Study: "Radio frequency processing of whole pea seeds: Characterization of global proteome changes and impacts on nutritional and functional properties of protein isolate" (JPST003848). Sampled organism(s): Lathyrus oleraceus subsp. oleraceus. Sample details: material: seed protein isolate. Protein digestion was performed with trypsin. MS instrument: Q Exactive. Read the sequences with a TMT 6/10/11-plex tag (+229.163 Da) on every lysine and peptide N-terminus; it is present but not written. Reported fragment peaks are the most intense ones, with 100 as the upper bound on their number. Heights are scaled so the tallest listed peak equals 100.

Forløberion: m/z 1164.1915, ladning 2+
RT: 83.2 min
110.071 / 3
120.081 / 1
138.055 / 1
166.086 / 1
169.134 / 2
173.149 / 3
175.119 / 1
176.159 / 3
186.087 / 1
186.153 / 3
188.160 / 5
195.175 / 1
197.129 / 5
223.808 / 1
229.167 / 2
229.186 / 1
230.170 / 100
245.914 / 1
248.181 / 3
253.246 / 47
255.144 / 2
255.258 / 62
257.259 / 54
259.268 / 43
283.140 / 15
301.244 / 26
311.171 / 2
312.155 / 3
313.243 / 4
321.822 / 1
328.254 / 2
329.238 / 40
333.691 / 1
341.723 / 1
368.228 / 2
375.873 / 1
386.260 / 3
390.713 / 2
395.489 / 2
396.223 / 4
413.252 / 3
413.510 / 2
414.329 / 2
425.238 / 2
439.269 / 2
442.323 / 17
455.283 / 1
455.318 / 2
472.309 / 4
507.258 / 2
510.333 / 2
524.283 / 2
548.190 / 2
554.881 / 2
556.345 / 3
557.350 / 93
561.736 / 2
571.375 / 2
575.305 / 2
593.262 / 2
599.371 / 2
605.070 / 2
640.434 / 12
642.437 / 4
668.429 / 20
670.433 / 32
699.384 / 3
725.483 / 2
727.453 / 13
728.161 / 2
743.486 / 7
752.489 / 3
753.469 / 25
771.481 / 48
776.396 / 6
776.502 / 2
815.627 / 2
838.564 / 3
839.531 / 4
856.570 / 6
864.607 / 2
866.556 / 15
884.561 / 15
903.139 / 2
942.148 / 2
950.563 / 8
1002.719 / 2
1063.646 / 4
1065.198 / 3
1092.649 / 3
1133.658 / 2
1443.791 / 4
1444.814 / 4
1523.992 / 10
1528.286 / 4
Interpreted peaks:
166.086: y1
776.396: y7
1133.658: y8
329.238: b1
442.323: b2
557.350: b3
670.433: b4
771.481: b5
884.561: b6
776.502: b10^2+
753.469: b5-H2O
866.556: b6-H2O
301.244: a1
414.329: a2
642.437: a4
743.486: a5
856.570: a6
283.140: PGQ internal
311.171: PVN internal
396.223: PGQL internal
524.283: PGQLQ internal
571.375: VNK internal
668.429: PVNK internal
120.081: imm F
230.170: tag ion
Plausible peptides:
* VLDLTIPVNKPGQLQSF [confident, 99%]
PTMs: only the fixed ones | Molecular formula: C102[13C]8H181N23[15N]2O29 | Monoisotopic mass: 2326.3666 Da | Share of listed intensity explained: 55% | Measured neutral mass: 2326.368 Da | Cleavage: one end was not made by the enzyme | Residues the ladder does not order: P7-N9, P11-S16